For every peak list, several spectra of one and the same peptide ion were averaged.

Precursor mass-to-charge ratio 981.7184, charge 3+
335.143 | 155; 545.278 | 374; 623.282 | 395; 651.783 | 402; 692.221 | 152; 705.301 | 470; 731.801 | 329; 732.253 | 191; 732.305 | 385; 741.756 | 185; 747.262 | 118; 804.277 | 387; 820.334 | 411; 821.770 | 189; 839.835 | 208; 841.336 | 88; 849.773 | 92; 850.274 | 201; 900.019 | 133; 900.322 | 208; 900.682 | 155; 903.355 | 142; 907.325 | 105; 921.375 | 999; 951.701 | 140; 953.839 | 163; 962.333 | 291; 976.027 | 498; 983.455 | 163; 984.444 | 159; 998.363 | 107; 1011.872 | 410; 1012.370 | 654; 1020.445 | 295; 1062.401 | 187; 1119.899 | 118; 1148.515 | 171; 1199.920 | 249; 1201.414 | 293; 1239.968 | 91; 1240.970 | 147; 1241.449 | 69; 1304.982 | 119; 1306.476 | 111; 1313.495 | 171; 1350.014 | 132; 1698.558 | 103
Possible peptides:
1) DMAFGC(+57.02)GHQTC(+57.02)SEC(+57.02)GPQVTDC(+57.02)PIC(+57.02)R: very high
Molecular formula: C115H179N37O42S6; Explained intensity: 71%
Peak labels: y2 335.143 | y4 545.278 | y5 705.301 | y6 820.334 | y7 921.375 | y8 1020.445 | y9 1148.515 | y10^2 623.282 | y11^2 651.783 | y12^2 731.801 | y14^2 839.835 | y21^2 1239.968 | y22^2 1313.495 | b15 1698.558 | b15^2 849.773 | b17^2 962.333 | b18^2 1011.872 | b19^2 1062.401 | b20^2 1119.899 | b21^2 1199.920 | b23^2 1304.982 | y7-H2O 903.355 | b13-H2O^2 732.253 | b17-NH3^2 953.839 | prec-NH3^3 976.027 | y12^2 iso1 732.305 | b18^2 iso1 1012.370

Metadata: In terms of species, the sample is from Zea mays. The spectra were recorded with CID fragmentation.